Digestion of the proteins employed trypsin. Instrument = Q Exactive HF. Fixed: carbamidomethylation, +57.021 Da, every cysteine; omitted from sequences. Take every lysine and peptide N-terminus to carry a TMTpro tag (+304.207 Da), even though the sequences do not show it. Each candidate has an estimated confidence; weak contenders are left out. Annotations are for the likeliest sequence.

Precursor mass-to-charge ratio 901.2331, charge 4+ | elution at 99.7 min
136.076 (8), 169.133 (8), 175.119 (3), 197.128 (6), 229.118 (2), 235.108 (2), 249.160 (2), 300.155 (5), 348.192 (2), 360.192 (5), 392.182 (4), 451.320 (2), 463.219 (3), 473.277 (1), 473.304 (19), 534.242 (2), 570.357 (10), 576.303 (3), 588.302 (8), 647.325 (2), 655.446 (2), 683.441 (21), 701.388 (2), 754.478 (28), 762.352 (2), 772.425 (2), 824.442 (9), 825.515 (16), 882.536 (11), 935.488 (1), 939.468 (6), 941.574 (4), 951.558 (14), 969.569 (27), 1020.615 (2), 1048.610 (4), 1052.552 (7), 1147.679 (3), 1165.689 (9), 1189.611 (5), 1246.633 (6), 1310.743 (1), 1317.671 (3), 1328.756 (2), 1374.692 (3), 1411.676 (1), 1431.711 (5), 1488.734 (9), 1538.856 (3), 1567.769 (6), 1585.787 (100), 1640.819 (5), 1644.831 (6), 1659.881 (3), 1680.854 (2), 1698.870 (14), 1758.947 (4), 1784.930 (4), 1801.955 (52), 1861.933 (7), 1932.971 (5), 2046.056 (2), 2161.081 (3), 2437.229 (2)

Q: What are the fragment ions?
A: 136.076 immonium Y, 169.133 int(PV-CO), 175.119 y_1+, 197.128 int(PV), 229.118 int(LD), 235.108 int(AY), 300.155 int(DLA), 348.192 int(LAY), 360.192 int(PVY), 392.182 int(YLD), 463.219 int(DLAY), 473.277 int(PVYL), 473.304 b_2+, 570.357 b_3+, 588.302 int(PVYLD), 655.446 a_4+, 683.441 b_4+, 701.388 int(PVYLDL), 754.478 b_5+, 824.442 y_6+, 825.515 b_6+, 882.536 b_7+, 939.468 y_7+, 941.574 a_8+, 951.558 b_8-H2O+, 969.569 b_8+, 1048.610 b_9-H2O+, 1052.552 y_8+, 1147.679 b_10-H2O+, 1165.689 b_10+, 1189.611 y_9+, 1246.633 y_10+, 1310.743 b_11-H2O+, 1317.671 y_11+, 1328.756 b_11+, 1374.692 y_12+, 1431.711 y_13+, 1488.734 y_14+, 1538.856 b_13-H2O+, 1567.769 y_15-H2O+, 1585.787 y_15+, 1680.854 y_16-H2O+, 1698.870 y_16+, 1861.933 y_17+, 1932.971 y_18+, 2046.056 y_19+, 2161.081 y_20+, 2437.229 y_22+

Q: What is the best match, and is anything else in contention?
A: PAPLAAGSPVYLDLAYLPGGGAGHLDQNFFLR
Conf.: 99%